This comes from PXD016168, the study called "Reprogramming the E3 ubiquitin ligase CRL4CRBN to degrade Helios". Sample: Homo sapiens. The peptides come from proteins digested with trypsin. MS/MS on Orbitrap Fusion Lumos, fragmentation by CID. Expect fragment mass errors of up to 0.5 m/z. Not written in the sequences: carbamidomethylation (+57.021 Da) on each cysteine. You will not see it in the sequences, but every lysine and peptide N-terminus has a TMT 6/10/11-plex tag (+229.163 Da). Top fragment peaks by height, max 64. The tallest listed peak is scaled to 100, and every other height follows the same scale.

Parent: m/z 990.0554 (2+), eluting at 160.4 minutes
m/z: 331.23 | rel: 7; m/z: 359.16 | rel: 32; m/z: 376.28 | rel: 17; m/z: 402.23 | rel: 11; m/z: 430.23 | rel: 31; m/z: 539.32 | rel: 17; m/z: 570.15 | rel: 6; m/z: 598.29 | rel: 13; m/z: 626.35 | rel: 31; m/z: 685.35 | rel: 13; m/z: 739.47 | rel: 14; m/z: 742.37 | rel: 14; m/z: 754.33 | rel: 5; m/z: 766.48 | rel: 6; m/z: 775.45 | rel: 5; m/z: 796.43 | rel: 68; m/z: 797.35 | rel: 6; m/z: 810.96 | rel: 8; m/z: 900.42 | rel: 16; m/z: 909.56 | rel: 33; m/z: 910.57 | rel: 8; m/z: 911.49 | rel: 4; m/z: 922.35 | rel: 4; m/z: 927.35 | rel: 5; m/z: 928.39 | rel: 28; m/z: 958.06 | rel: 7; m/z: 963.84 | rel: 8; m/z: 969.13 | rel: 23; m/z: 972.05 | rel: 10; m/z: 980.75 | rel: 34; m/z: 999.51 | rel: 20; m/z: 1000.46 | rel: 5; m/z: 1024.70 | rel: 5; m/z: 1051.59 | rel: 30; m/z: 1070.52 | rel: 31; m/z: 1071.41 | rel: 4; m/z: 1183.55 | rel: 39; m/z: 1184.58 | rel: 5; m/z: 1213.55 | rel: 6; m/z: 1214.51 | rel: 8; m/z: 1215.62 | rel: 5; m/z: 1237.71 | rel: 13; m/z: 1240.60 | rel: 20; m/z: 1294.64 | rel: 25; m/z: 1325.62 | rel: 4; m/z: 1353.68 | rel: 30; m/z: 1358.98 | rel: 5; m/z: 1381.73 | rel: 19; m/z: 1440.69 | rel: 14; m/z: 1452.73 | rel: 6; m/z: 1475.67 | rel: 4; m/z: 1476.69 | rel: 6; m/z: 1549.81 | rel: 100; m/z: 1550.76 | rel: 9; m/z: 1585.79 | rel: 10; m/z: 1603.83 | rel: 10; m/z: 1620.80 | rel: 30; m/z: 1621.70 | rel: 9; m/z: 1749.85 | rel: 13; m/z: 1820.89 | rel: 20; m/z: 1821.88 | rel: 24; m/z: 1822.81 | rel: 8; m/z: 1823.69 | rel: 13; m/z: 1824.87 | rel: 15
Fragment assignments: y1 376.28, y2 539.32, y3 626.35, y4 739.47, y5 796.43, y6 909.56, y8 1051.59, y9 1237.71, y10 1294.64, y11 1381.73, y12 1452.73, y13 1549.81, y13++ 775.45, y14 1620.80, y14++ 810.96, b1 359.16, b2 430.23, b4 598.29, b5 685.35, b6 742.37, b7 928.39, b8 999.51, b9 1070.52, b10 1183.55, b11 1240.60, b12 1353.68, b13 1440.69, b14 1603.83, y13-H2O++ 766.48, b14-H2O 1585.79, a1 331.23, a2 402.23, a7 900.42, a12 1325.62, y5 13C 797.35, b8 13C 1000.46, b9 13C 1071.41, b10 13C 1184.58, y13 13C 1550.76, y14 13C 1621.70
Likeliest peptide: EAPASGWAALGLSYK
Confidence: 0.99
Modified residues: only the fixed ones | Chemical formula: C86[13C]8H145N19[15N]2O25 | Calculated monoisotopic mass: 1978.0930 Da | Share of listed intensity explained: 76% | Bonds covered: 14 of 14 | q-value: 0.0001 | Protein's organism: Homo sapiens | Precursor neutral mass: 1978.096 Da | Residues the ladder does not order: none